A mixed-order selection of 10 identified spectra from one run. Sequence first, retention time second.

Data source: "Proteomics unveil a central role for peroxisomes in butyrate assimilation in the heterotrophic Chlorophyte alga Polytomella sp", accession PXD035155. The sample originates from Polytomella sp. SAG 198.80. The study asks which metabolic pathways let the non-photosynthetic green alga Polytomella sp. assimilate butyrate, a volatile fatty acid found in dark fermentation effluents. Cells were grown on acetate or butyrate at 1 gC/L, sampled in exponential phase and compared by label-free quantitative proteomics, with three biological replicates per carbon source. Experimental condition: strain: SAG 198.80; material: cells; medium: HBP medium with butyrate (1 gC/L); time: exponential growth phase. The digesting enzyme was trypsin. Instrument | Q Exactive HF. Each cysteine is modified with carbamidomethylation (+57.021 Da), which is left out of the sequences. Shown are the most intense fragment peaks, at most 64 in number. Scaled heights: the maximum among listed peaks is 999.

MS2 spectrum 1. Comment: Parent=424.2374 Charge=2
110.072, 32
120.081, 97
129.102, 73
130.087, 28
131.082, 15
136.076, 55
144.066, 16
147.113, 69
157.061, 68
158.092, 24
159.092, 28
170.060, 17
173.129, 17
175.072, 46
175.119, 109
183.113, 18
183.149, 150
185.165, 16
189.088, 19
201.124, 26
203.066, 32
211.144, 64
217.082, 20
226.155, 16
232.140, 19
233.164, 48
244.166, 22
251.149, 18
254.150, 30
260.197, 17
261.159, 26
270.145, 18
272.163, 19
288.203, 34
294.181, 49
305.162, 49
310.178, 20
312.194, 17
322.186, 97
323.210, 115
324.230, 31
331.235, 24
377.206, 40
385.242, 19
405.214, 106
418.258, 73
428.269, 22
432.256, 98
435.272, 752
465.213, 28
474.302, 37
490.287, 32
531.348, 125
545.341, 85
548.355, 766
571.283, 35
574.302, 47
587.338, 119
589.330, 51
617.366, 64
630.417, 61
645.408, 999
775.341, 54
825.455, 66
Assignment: SDPILFR
Probability correct: 99%
Other possibilities: nothing close
Peak identities: 120.081 = immonium F, 158.092 = y(1)-NH3, 175.072 = a(2), 175.119 = y(1), 183.149 = int(PI-CO), 203.066 = b(2), 211.144 = int(PI), 233.164 = int(LF-CO), 261.159 = int(LF), 305.162 = y(2)-NH3, 322.186 = y(2), 323.210 = y(5)²⁺, 324.230 = int(PIL), 435.272 = y(3), 548.355 = y(4), 645.408 = y(5)
Eluted at 24.9 min

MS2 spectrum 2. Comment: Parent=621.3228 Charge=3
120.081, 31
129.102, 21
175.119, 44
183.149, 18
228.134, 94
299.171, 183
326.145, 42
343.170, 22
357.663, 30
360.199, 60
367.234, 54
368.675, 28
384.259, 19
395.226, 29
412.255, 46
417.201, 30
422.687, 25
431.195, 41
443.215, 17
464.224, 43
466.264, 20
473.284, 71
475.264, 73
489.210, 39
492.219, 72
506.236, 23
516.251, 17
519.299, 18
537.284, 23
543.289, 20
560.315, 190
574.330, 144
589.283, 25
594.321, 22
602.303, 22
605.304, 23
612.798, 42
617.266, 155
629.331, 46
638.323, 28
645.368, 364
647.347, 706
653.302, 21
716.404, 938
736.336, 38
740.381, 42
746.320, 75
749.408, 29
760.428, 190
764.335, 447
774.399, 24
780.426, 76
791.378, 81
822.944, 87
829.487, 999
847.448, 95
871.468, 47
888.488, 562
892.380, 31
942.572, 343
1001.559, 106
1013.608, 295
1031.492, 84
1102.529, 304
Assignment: STHYQFPIGAISSIANR
Probability correct: 99%
Other possibilities: nothing close
Peak identities: 120.081 = immonium F, 175.119 = y(1), 299.171 = int(IAN), 326.145 = b(3), 343.170 = y(3)-NH3, 360.199 = y(3), 422.687 = b(7)-NH3²⁺, 431.195 = b(7)²⁺, 473.284 = y(4), 489.210 = b(4), 516.251 = b(9)²⁺, 543.289 = y(5)-NH3, 560.315 = y(5), 617.266 = b(5), 629.331 = y(6)-H2O, 647.347 = y(6), 736.336 = a(6), 746.320 = b(6)-H2O, 760.428 = y(7), 764.335 = b(6), 871.468 = y(9)-NH3, 888.488 = y(9), 1031.492 = b(9), 1102.529 = b(10)
Eluted at 39.7 min

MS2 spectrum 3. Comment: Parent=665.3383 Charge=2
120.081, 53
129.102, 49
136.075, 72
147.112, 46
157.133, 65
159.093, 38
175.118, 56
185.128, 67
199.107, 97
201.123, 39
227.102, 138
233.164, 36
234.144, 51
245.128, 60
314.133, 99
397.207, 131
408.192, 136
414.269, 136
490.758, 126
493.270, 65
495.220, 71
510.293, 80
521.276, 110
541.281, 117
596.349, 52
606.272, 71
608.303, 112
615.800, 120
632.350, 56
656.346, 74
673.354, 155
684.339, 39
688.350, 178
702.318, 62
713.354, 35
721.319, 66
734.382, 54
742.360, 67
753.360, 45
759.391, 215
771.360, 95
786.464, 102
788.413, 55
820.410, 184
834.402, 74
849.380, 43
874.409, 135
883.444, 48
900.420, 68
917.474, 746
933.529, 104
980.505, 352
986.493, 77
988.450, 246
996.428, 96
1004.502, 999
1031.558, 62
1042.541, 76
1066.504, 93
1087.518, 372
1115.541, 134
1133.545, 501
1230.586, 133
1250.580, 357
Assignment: VPESPFYLYSK
Probability correct: 99%
Other possibilities: nothing close
Peak identities: 120.081 = immonium F, 129.102 = y(1)-H2O, 136.075 = immonium Y, 147.112 = y(1), 199.107 = int(PE-CO), 227.102 = int(PE), 234.144 = y(2), 245.128 = int(PF), 314.133 = int(PES), 397.207 = y(3), 408.192 = int(PFY), 493.270 = y(4)-NH3, 495.220 = int(SPFY), 510.293 = y(4), 521.276 = int(PFYL), 615.800 = y(10)²⁺, 673.354 = y(5), 684.339 = int(PFYLY), 721.319 = int(PESPFY), 820.410 = y(6), 917.474 = y(7), 986.493 = y(8)-H2O, 1004.502 = y(8), 1115.541 = y(9)-H2O, 1133.545 = y(9), 1230.586 = y(10)
Eluted at 34.4 min

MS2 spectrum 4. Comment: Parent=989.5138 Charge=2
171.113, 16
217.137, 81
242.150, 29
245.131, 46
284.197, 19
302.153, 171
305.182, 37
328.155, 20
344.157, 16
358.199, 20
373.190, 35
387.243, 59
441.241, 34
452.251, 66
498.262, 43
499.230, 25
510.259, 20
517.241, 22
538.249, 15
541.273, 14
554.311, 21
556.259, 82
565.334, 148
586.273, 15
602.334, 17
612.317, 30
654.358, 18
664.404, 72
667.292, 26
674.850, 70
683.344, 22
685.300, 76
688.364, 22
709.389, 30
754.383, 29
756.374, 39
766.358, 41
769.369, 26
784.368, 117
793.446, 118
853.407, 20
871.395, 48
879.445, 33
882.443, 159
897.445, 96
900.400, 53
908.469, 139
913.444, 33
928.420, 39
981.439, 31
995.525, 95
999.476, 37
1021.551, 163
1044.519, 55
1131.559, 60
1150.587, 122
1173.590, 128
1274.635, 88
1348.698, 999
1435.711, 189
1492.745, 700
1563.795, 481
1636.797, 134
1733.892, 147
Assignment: MIGLAGSPTELDEVLFSAK
Probability correct: 99%
Other possibilities: nothing close
Peak identities: 217.137 = a(2), 242.150 = int(GLA), 245.131 = b(2), 284.197 = int(IGL), 302.153 = b(3), 305.182 = y(3), 452.251 = y(4), 556.259 = int(PTELD), 565.334 = y(5), 612.317 = b(7)-H2O, 664.404 = y(6), 674.850 = y(12)²⁺, 685.300 = int(PTELDE), 793.446 = y(7), 908.469 = y(8), 1021.551 = y(9), 1150.587 = y(10), 1348.698 = y(12), 1435.711 = y(13), 1492.745 = y(14), 1563.795 = y(15), 1733.892 = y(17)
Probable second peptide in the scan: IGHFVEAQILEALDVDYVDESEVLTPADEIHHINK, 4+, precursor 990.50. Ions: 171.113 = b(2), 554.311 = b(5), 754.383 = b(7), 882.443 = b(8), 995.525 = b(9)
Eluted at 57.5 min

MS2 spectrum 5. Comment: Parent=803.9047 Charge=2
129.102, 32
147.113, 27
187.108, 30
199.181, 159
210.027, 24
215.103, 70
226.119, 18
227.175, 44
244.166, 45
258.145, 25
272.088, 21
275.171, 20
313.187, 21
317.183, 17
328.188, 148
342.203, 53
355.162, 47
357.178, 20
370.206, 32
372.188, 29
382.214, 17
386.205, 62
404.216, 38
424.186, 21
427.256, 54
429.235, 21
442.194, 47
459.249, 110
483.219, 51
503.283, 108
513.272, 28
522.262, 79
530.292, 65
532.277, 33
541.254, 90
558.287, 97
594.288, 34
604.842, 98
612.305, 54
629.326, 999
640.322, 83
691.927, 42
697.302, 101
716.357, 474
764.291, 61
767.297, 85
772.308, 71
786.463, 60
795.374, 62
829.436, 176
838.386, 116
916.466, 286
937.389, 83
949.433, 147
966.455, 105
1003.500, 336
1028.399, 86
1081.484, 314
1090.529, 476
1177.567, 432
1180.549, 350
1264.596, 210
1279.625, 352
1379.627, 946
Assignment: LIDSSSSSLSPQEQK at M+1
Probability correct: 90%
Other possibilities: nothing close
Peak identities: 129.102 = y(1)-H2O, 147.113 = y(1), 199.181 = a(2), 226.119 = int(PQ), 227.175 = b(2), 258.145 = y(2)-NH3, 275.171 = y(2), 342.203 = b(3), 355.162 = int(PQE), 386.205 = y(3)-H2O, 404.216 = y(3), 429.235 = b(4), 442.194 = int(SPQE), 483.219 = int(PQEQ), 532.277 = y(4), 612.305 = y(5)-NH3, 629.326 = y(5), 716.357 = y(6), 829.436 = y(7), 916.466 = y(8), 1003.500 = y(9), 1090.529 = y(10), 1177.567 = y(11), 1264.596 = y(12), 1379.627 = y(13)
Probable second peptide in the scan: DVIVVDQHQEEAPK, 2+, precursor 803.91. Ions: 215.103 = b(2), 244.166 = y(2), 328.188 = b(3), 427.256 = b(4), 1081.484 = y(9), 1279.625 = y(11)
Eluted at 13.0 min

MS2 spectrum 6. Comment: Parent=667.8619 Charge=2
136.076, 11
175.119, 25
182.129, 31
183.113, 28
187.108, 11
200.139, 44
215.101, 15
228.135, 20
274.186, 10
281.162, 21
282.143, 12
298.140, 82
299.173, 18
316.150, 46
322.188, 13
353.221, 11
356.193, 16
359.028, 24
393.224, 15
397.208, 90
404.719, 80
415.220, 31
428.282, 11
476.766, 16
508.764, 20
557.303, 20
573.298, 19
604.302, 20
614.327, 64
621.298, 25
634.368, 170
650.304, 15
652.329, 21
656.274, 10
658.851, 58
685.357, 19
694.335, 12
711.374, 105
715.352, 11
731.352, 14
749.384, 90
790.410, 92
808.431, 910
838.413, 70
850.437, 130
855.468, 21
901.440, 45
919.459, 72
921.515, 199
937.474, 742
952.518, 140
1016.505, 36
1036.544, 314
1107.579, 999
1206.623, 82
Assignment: QVAVSTDQLAFR
Probability correct: 90%
Other possibilities: nothing close
Peak identities: 175.119 = y(1), 187.108 = int(VS), 200.139 = a(2), 228.135 = b(2), 281.162 = b(3)-H2O, 282.143 = b(3)-NH3, 299.173 = b(3), 322.188 = y(2), 393.224 = y(3), 634.368 = y(5), 658.851 = precursor-H2O²⁺, 850.437 = y(7), 919.459 = y(8)-H2O, 937.474 = y(8), 1036.544 = y(9), 1107.579 = y(10)
Eluted at 25.5 min

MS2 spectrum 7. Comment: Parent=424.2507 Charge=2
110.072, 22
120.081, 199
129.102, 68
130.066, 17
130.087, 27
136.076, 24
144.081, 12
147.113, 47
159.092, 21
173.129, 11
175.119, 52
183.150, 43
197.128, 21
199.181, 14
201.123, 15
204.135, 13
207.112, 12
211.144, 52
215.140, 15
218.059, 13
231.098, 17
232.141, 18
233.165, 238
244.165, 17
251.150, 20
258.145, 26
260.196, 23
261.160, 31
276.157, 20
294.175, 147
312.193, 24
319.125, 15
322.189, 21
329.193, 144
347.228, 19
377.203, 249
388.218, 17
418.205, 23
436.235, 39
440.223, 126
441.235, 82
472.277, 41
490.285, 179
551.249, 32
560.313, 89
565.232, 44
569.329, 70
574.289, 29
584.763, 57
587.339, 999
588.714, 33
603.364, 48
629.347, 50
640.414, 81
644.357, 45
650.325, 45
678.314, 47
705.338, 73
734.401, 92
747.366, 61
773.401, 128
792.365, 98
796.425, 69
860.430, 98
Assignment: LFPLTEK
Probability correct: 99%
Other possibilities: nothing close
Peak identities: 120.081 = immonium F, 129.102 = y(1)-H2O, 130.087 = y(1)-NH3, 147.113 = y(1), 183.150 = int(PL-CO), 197.128 = int(LT-H2O), 211.144 = int(PL), 215.140 = int(LT), 231.098 = int(TE), 233.165 = a(2), 258.145 = y(2)-H2O, 261.160 = b(2), 276.157 = y(2), 294.175 = y(5)²⁺, 312.193 = int(PLT), 377.203 = y(3), 441.235 = int(PLTE), 472.277 = y(4)-H2O, 490.285 = y(4), 569.329 = y(5)-H2O, 587.339 = y(5), 734.401 = y(6)
Eluted at 25.5 min

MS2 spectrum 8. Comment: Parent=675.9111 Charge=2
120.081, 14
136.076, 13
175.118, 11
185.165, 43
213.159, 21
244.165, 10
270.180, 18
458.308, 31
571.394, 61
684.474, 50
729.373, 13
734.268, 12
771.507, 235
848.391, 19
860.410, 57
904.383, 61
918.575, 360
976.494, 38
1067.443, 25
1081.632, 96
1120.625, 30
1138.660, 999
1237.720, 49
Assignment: LVGYFSLLGLLR
Probability correct: 99%
Other possibilities: nothing close
Peak identities: 120.081 = immonium F, 136.076 = immonium Y, 175.118 = y(1), 185.165 = a(2), 213.159 = b(2), 270.180 = b(3), 458.308 = y(4), 571.394 = y(5), 684.474 = y(6), 771.507 = y(7), 918.575 = y(8), 1081.632 = y(9), 1138.660 = y(10), 1237.720 = y(11)
Eluted at 65.1 min

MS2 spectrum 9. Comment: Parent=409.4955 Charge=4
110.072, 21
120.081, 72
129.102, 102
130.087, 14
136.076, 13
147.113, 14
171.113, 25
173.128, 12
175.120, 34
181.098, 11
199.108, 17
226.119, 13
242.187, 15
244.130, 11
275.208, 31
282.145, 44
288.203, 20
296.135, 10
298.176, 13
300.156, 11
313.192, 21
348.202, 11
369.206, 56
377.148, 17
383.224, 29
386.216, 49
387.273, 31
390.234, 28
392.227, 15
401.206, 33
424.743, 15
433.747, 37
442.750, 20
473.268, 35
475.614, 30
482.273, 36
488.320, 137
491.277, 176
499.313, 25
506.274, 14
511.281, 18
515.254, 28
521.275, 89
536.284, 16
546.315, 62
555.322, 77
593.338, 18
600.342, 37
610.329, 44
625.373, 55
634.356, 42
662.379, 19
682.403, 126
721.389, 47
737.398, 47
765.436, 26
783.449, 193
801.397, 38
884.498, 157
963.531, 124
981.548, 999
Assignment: IPTTLKPTTGHTVLR
Probability correct: 99%
Other possibilities: nothing close
Peak identities: 110.072 = immonium H, 171.113 = int(PT-CO), 175.120 = y(1), 181.098 = int(PT-H2O), 199.108 = int(PT), 242.187 = int(LK), 282.145 = int(PTT-H2O), 288.203 = y(2), 296.135 = int(TGH), 300.156 = int(PTT), 313.192 = y(5)²⁺, 383.224 = b(11)³⁺, 387.273 = y(3), 392.227 = y(7)²⁺, 433.747 = y(8)-H2O²⁺, 442.750 = y(8)²⁺, 475.614 = y(13)³⁺, 482.273 = y(9)-H2O²⁺, 488.320 = y(4), 491.277 = y(9)²⁺, 546.315 = y(10)-H2O²⁺, 555.322 = y(10)²⁺, 625.373 = y(5), 662.379 = y(12)²⁺, 682.403 = y(6), 765.436 = y(7)-H2O, 783.449 = y(7), 884.498 = y(8), 963.531 = y(9)-H2O, 981.548 = y(9)
Probable second peptide in the scan: FNDESLMDKK, 3+, precursor 409.53. Ions: 147.113 = y(1), 275.208 = y(2), 377.148 = b(3), 390.234 = y(3), 521.275 = y(4), 634.356 = y(5), 721.389 = y(6)
Eluted at 13.2 min

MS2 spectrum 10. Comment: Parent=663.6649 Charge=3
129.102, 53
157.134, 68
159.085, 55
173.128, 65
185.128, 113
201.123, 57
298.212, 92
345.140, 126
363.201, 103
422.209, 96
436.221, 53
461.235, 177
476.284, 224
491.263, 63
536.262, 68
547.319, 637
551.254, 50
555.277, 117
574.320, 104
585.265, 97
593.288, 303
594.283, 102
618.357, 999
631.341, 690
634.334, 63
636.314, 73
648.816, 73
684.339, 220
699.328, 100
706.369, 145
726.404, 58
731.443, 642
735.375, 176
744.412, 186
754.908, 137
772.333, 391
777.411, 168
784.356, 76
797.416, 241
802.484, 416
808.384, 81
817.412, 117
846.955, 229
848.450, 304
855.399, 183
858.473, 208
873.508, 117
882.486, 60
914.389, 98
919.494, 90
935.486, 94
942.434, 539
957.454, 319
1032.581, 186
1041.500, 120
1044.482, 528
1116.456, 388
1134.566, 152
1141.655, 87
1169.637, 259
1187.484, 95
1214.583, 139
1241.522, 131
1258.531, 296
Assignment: TGGEPLGSMGNDAALAALSTR
Probability correct: 99%
Other possibilities: nothing close
Peak identities: 345.140 = b(4), 363.201 = y(3), 476.284 = y(4), 547.319 = y(5), 555.277 = b(6), 594.283 = b(7)-H2O, 618.357 = y(6), 699.328 = b(8), 731.443 = y(7), 802.484 = y(8), 873.508 = y(9), 1116.456 = b(12), 1187.484 = b(13), 1241.522 = b(14)-NH3, 1258.531 = b(14)
Eluted at 38.9 min